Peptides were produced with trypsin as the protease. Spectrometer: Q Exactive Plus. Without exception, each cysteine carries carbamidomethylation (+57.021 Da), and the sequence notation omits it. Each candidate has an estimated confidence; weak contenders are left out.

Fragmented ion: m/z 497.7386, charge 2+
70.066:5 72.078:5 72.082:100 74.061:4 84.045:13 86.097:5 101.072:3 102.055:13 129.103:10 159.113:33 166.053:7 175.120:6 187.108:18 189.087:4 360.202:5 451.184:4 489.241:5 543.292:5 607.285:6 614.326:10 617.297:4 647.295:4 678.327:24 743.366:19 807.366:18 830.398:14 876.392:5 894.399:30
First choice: TSQASATESL, 80% or something unlisted, 20%
Explained peaks:
  74.061 a1
  84.045 Imm-E-H2O
  86.097 Imm-L/I
  101.072 Imm-Q
  102.055 Imm-E
  189.087 b2
  607.285 y6
  647.295 b7
  678.327 y7
  876.392 y9-NH3